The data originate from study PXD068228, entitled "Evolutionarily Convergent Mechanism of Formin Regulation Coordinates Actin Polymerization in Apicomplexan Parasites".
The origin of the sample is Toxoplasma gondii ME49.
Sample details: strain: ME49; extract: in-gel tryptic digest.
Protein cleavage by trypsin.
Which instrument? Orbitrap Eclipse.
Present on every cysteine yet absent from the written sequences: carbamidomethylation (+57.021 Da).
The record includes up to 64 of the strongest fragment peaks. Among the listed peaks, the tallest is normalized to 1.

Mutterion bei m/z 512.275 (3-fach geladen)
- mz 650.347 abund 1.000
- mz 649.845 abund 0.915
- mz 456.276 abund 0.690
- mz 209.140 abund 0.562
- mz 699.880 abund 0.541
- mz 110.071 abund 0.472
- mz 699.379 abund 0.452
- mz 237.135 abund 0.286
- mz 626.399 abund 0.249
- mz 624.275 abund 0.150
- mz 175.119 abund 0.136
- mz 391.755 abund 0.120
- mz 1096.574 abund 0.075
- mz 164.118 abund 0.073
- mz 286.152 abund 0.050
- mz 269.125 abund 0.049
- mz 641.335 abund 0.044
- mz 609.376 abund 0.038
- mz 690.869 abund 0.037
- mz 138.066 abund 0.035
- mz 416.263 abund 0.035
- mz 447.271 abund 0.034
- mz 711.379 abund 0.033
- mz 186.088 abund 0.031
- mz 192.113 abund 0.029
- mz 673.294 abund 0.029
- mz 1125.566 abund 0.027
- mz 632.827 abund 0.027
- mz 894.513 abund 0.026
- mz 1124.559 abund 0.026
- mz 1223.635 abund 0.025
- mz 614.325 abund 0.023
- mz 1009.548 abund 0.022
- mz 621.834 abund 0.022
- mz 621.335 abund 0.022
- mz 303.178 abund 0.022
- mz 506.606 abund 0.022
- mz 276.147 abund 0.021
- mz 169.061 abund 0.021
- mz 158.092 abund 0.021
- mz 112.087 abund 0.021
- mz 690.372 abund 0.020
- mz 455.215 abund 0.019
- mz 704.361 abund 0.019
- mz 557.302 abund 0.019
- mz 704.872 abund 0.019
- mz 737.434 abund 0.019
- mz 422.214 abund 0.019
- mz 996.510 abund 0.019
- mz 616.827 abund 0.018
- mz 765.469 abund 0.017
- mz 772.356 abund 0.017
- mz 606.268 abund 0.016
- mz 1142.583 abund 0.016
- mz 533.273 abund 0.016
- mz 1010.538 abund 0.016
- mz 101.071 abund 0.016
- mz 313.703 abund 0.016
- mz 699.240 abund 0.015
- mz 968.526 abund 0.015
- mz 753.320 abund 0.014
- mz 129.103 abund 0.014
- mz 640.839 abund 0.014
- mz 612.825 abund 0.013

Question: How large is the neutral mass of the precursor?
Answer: From (m/z − 1.00728) × 3 we get 1533.803 Da.

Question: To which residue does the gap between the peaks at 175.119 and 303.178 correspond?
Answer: A difference of 128.059 is observed; it matches glutamine (Q), residue mass 128.059.

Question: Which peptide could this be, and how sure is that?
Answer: {"HVGQSDERPLLQR": "99%"}

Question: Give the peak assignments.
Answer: imm(Q) 101.071; imm(H) 110.071; imm(R-NH3) 112.087; y1-NH3 158.092; y1 175.119; int. GQ 186.088; a2 209.140; b2 237.135; b3-H2O 276.147; y2-NH3 286.152; y2 303.178; y5++ 313.703; y6++ 391.755; y3 416.263; b4 422.214; y7-H2O++ 447.271; b8++ 455.215; y7++ 456.276; y9++ 557.302; b6-H2O 606.268; y5-NH3 609.376; y10-NH3++ 612.825; b11++ 616.827; y10++ 621.335; y10++ M+1 621.834; b6 624.275; y5 626.399; y11-H2O++ 640.839; y11-NH3++ 641.335; y11++ 649.845; y11++ M+1 650.347; y12-H2O++ 690.372; y12-NH3++ 690.869; y12++ 699.379; y12++ M+1 699.880; b7 753.320; y6-NH3 765.469; y7-NH3 894.513; y8-NH3 1009.548; y9-NH3 1096.574

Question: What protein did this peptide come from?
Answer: Serine/threonine specific protein phosphatase (TGME49_304955, S8G6N7), residues 2510 to 2522.

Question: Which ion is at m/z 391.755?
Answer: The identity of the m/z 391.755 peak is y6++: the last 6 residues (RPLLQR), charge 2+.